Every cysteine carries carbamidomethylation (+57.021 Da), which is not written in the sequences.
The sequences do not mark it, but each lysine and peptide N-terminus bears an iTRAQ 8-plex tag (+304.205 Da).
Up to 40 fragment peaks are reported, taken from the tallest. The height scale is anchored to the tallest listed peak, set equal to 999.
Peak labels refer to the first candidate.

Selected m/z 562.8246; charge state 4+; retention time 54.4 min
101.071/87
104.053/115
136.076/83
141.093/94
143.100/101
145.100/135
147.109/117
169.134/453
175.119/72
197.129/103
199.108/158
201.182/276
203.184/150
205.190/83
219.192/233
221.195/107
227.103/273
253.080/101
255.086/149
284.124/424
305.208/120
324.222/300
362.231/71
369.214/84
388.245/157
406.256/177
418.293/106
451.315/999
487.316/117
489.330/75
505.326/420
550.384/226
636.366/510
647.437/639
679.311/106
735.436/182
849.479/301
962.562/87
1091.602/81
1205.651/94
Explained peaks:
451.315	y1
647.437	y3
636.366	b3
169.134	internal-PV-CO
284.124	internal-PEG
505.326	b2
849.479	b5
324.222	y3²⁺
227.103	internal-PE
550.384	y2
735.436	b4
406.256	b1
199.108	internal-PE-CO
305.208	cleaved tag
487.316	b2-H2O
104.053	imm M
197.129	internal-PV
1205.651	b8
962.562	b6
1091.602	b7
Call: TVMVNIENPEGIPVK 0.99
PTMs: only the fixed ones
Theoretical neutral mass: 2247.2758 Da
Explained intensity: 71%
Bonds covered: 11 of 14
Organism: Homo sapiens
Measured neutral mass: 2247.269 Da
Order not fixed by the main ion series: P9-I12

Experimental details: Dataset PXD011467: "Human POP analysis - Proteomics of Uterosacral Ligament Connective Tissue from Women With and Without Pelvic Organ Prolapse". The sample was prepared from Homo sapiens. Experimental condition: material: uterosacral ligament connective tissue. The proteins had been digested by trypsin. Data acquired on Q Exactive.